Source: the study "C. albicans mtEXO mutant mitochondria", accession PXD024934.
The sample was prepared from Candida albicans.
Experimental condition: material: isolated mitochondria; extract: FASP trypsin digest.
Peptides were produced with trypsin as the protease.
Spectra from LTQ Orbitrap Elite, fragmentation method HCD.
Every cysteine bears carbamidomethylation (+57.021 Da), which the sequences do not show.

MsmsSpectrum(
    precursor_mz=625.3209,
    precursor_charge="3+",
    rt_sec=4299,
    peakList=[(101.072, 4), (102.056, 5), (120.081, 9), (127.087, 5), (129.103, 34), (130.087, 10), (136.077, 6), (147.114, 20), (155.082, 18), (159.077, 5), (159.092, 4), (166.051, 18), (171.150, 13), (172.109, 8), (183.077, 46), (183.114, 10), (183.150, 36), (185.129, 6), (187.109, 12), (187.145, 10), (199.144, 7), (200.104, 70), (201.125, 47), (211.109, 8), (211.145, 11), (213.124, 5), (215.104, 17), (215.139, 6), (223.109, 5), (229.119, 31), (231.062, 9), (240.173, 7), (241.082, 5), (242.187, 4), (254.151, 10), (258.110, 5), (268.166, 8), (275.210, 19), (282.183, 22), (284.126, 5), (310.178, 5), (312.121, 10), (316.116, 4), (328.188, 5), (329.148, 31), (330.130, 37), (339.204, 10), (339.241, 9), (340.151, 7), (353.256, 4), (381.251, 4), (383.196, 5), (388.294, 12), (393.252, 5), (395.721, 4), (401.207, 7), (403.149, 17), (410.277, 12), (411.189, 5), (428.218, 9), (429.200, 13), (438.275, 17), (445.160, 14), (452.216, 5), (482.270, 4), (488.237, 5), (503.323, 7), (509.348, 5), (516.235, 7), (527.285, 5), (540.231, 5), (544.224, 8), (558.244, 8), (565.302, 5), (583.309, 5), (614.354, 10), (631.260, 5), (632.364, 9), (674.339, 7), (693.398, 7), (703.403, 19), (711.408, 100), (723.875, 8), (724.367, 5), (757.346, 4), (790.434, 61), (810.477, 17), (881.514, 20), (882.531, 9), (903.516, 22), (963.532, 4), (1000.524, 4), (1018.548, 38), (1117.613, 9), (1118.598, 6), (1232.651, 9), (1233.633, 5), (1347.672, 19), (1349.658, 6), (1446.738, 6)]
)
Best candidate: AQEVVDDVDISAEDIKK
P(correct): 99%
Calculated monoisotopic mass: 1872.9317 Da
Bonds covered: 15 of 16
Neutral mass: 1872.941 Da
Peak assignments: 147.114 (y1), 275.210 (y2), 388.294 (y3), 503.323 (y4), 632.364 (y5), 703.403 (y6), 790.434 (y7), 395.721 (y7++), 903.516 (y8), 1018.548 (y9), 1117.613 (y10), 1232.651 (y11), 1347.672 (y12), 674.339 (y12++), 1446.738 (y13), 723.875 (y13++), 200.104 (b2), 329.148 (b3), 428.218 (b4), 527.285 (b5), 757.346 (b7), 129.103 (y1-H2O), 130.087 (y1-NH3), 614.354 (y5-H2O), 183.077 (b2-NH3), 312.121 (b3-NH3), 411.189 (b4-NH3), 172.109 (a2), 310.178 (internal EVV-H2O), 316.116 (internal AED), 328.188 (internal EVV), 330.130 (internal VDD), 401.207 (internal ISAE), 403.149 (internal SAED), 429.200 (internal VVDD), 445.160 (internal DDVD), 101.072 (Imm-Q), 102.056 (Imm-E)
Probable co-eluting peptide: VGPIAVPPGEAIK, 2+, precursor 624.37. Ions: 254.151 (b3), 438.275 (b5), 711.408 (y7), 810.477 (y8), 881.514 (y9)